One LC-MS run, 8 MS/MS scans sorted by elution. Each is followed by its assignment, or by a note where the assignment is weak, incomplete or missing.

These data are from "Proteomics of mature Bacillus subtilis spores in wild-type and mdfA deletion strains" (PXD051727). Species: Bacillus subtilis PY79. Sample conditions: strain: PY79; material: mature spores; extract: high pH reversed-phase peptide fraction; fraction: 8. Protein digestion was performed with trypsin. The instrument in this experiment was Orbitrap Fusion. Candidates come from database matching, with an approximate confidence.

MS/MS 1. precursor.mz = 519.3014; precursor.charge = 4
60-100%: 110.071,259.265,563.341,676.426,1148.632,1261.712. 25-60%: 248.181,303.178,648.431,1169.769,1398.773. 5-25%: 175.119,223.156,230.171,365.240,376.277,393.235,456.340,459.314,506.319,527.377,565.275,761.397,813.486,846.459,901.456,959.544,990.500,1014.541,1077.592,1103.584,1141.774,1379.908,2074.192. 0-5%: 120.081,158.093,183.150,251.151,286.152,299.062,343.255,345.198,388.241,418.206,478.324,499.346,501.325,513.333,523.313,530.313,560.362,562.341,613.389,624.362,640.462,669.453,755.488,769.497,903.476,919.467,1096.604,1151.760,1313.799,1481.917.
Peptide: no reliable match

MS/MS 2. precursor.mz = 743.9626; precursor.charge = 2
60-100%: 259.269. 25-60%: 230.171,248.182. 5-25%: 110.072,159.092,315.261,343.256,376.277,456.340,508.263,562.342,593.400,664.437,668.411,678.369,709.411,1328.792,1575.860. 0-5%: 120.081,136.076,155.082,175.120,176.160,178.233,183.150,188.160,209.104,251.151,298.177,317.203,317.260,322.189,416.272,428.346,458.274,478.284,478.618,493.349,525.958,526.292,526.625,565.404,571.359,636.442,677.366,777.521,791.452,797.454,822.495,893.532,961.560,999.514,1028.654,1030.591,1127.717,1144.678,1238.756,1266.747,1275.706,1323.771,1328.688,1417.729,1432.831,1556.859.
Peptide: [TMT6plex]-LLHAIFGEK[TMT6plex] with an M+1 precursor
How sure: 99%
Mods: a TMT 6/10/11-plex tag on the N-terminus and a TMT 6/10/11-plex tag on K9
Matched intensity: 30%
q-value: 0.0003
Interpreted peaks:
  376.277 y1+ +K[TMT6plex]
  562.342 y3+ +GE
  709.411 y4+ +F
  822.495 y5+ +I
  893.532 y6+ +A
  1030.591 y7+ +H
  343.256 b1+ +[TMT6plex]-L
  456.340 b2+ +L
  593.400 b3+ +H
  664.437 b4+ +A
  777.521 b5+ +I
  315.261 a1+
  428.346 a2+
  565.404 a3+
  636.442 a4+
  322.189 int. LHA
  110.072 imm. H
  120.081 imm. F
  230.171 tag ion

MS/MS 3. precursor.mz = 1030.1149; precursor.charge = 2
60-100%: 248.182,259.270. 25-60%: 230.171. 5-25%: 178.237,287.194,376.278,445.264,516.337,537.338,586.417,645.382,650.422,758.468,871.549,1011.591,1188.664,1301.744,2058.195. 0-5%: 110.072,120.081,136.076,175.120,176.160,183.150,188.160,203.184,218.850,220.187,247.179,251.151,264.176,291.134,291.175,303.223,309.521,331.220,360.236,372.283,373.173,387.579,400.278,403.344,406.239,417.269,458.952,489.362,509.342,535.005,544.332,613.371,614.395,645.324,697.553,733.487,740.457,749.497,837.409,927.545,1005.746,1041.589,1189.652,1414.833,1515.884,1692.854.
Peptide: [TMT6plex]-GIHLVFDQSVFPLK[TMT6plex] with an M+1 precursor
How sure: 99%
Mods: a TMT 6/10/11-plex tag on the N-terminus and a TMT 6/10/11-plex tag on K14
Matched intensity: 23%
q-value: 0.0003
Interpreted peaks:
  376.278 y1+ +K[TMT6plex]
  489.362 y2+ +L
  586.417 y3+ +P
  733.487 y4+ +F
  287.194 b1+ +[TMT6plex]-G
  400.278 b2+ +I
  537.338 b3+ +H
  650.422 b4+ +L
  749.497 b5+ +V
  1011.591 b7+ +FD
  372.283 a2+
  509.342 a3+
  110.072 imm. H
  120.081 imm. F
  230.171 tag ion

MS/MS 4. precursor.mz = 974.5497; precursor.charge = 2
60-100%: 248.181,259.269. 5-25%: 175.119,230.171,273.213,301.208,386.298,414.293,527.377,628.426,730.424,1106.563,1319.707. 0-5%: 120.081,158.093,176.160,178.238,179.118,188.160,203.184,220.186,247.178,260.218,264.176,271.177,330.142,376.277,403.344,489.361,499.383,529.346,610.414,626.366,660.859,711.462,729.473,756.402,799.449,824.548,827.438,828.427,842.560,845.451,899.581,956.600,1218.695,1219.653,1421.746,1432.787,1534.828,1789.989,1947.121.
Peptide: [TMT6plex]-AILTTLGGFN[Deamidated]SNQLLR
How sure: 90%
Mods: a TMT 6/10/11-plex tag on the N-terminus and deamidation on N10
Error: -7.4 ppm
Matched intensity: 41%
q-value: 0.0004
Interpreted peaks:
  175.119 y1+ +R
  529.346 y4+ +QLL
  730.424 y6+ +SN
  845.451 y7+ +N[Deamidated]
  1106.563 y10+ +GGF
  1219.653 y11+ +L
  1421.746 y13+ +TT
  1534.828 y14+ +L
  301.208 b1+ +[TMT6plex]-A
  414.293 b2+ +I
  527.377 b3+ +L
  628.426 b4+ +T
  729.473 b5+ +T
  842.560 b6+ +L
  899.581 b7+ +G
  956.600 b8+ +G
  1218.695 b10+ +FN[Deamidated]
  158.093 y1-NH3+
  271.177 y2-NH3+
  626.366 y5-NH3+
  827.438 y7-H2O+
  828.427 y7-NH3+
  610.414 b4-H2O+
  711.462 b5-H2O+
  824.548 b6-H2O+
  273.213 a1+
  386.298 a2+
  499.383 a3+
  330.142 int. SNQ
  120.081 imm. F
  230.171 tag ion

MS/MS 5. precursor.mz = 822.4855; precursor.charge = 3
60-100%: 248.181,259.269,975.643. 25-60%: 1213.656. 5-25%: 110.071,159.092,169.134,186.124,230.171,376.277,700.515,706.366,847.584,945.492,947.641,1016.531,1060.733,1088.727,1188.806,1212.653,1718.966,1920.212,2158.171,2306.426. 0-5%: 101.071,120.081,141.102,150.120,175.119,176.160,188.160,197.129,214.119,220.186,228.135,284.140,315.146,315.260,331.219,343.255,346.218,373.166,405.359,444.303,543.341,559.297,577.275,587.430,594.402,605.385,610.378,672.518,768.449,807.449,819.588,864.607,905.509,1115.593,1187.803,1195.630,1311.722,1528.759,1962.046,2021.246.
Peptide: [TMT6plex]-K[TMT6plex]LFQIVPVAGM[Oxidation]VFGAAANR with an M+2 precursor
How sure: 98%
Mods: a TMT 6/10/11-plex tag on the N-terminus, a TMT 6/10/11-plex tag on K1 and oxidation on M11
Matched intensity: 44%
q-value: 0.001
Interpreted peaks:
  175.119 y1+ +R
  559.297 y6+
  706.366 y7+ +F
  587.430 b1+ +[TMT6plex]-K[TMT6plex]
  700.515 b2+ +L
  847.584 b3+ +F
  975.643 b4+ +Q
  1088.727 b5+ +I
  1187.803 b6+ +V
  594.402 b6++
  945.492 y10-CH4SO+
  1016.531 y11-CH4SO+
  1115.593 y12-CH4SO+
  1212.653 y13-CH4SO+
  1311.722 y14-CH4SO+
  672.518 a2+
  819.588 a3+
  947.641 a4+
  1060.733 a5+
  214.119 int. AAA
  228.135 int. VAG
  101.071 imm. Q
  120.081 imm. F
  230.171 tag ion
  1188.806 b6+ isotope
  1213.656 y13-CH4SO+ isotope

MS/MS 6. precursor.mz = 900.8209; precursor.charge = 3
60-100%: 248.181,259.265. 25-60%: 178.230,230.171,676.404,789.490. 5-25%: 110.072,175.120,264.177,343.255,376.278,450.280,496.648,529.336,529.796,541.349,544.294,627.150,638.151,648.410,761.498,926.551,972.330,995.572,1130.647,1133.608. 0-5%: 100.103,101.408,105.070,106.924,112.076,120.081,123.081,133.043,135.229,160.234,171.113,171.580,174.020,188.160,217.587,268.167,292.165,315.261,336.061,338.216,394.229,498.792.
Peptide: [TMT6plex]-LWFLHC[Carbamidomethyl]LEGPSPTYNIPVAVR with an M+2 precursor
How sure: 90%
Mods: a TMT 6/10/11-plex tag on the N-terminus and carbamidomethylation on C6
Matched intensity: 37%
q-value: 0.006
Interpreted peaks:
  175.120 y1+ +R
  541.349 y5+
  343.255 b1+ +[TMT6plex]-L
  529.336 b2+ +W
  676.404 b3+ +F
  789.490 b4+ +L
  926.551 b5+ +H
  315.261 a1+
  648.410 a3+
  761.498 a4+
  268.167 int. PVA
  110.072 imm. H
  120.081 imm. F
  133.043 imm. C(cam)
  230.171 tag ion

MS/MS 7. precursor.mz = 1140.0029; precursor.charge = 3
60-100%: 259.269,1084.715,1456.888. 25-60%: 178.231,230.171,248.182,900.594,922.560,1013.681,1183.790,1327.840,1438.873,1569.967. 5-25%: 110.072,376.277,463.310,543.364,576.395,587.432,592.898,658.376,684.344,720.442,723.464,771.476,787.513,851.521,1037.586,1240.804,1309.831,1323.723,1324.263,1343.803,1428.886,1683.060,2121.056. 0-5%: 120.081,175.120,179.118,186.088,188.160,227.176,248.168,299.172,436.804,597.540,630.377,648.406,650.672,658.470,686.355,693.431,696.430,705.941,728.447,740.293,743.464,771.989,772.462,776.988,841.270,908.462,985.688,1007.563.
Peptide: [TMT6plex]-K[TMT6plex]AEIIAVGSELLLGQIANTN[Deamidated]AQFISK[TMT6plex] with an M+1 precursor
How sure: 90%
Mods: a TMT 6/10/11-plex tag on the N-terminus, a TMT 6/10/11-plex tag on K1, deamidation on N20 and a TMT 6/10/11-plex tag on K26
Matched intensity: 71%
Interpreted peaks:
  376.277 y1+ +K[TMT6plex]
  463.310 y2+ +S
  576.395 y3+ +I
  723.464 y4+ +F
  851.521 y5+ +Q
  922.560 y6+ +A
  1037.586 y7+ +N[Deamidated]
  1323.723 y10+ +ANT
  587.432 b1+ +[TMT6plex]-K[TMT6plex]
  658.470 b2+ +A
  787.513 b3+ +E
  900.594 b4+ +I
  1013.681 b5+ +I
  1084.715 b6+ +A
  1183.790 b7+ +V
  1240.804 b8+ +G
  1327.840 b9+ +S
  1456.888 b10+ +E
  1569.967 b11+ +L
  1683.060 b12+ +L
  1309.831 b9-H2O+
  1438.873 b10-H2O+
  720.442 b10-NH3++
  985.688 a5+
  1428.886 a10+
  186.088 int. GQ
  227.176 int. II
  299.172 int. LGQ
  120.081 imm. F
  230.171 tag ion

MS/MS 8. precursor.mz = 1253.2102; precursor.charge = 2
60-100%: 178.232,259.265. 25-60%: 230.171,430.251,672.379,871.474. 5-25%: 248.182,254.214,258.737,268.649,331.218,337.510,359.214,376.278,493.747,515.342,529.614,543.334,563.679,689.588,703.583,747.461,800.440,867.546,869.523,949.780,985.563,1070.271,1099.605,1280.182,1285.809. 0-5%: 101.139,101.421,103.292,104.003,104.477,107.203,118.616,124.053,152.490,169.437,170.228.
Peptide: [TMT6plex]-EALEQAINISQALFSGNIK[TMT6plex] with an M+1 precursor
How sure: 75%
Other possibilities: [TMT6plex]-EALEQAIN[Deamidated]ISQALFSGNIK[TMT6plex] [10%]
Interpreted peaks (first sequence):
  376.278 y1+ +K[TMT6plex]
  747.461 y5+
  359.214 b1+ +[TMT6plex]-E
  430.251 b2+ +A
  543.334 b3+ +L
  672.379 b4+ +E
  800.440 b5+ +Q
  871.474 b6+ +A
  331.218 a1+
  515.342 a3+
  230.171 tag ion